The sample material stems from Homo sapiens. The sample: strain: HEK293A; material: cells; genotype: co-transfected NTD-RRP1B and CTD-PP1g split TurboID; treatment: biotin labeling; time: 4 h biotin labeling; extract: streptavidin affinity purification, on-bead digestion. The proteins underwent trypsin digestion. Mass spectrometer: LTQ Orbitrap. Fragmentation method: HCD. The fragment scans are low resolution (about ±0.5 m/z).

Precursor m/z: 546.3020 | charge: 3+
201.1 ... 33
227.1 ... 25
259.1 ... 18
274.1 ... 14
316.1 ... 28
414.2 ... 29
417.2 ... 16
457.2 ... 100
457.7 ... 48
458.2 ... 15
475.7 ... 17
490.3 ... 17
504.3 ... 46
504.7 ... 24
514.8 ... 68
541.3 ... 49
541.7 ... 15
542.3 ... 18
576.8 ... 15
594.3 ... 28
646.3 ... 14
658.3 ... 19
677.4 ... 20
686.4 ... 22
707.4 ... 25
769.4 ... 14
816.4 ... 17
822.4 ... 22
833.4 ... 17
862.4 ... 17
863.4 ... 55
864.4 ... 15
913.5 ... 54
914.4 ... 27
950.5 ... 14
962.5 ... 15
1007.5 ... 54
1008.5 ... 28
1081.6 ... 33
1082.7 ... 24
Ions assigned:
| m/z | ion |
|---|---|
| 274.1 | y2 |
| 646.3 | y5 |
| 816.4 | y7 |
| 913.5 | y8 |
| 457.2 | y8^2 |
| 1081.6 | y10 |
| 541.3 | y10^2 |
| 576.8 | y11^2 |
| 227.1 | b2 |
| 914.4 | y8 13C |
| 1082.7 | y10 13C |
Assignment: IIEEAPAPGIKS[Formyl]EVR (55%); IIEEAPAPGIK[Formyl]SEVR (30%)
These differ only in where the modification sits.
Protein's organism: Homo sapiens
Observed mass: 1635.884 Da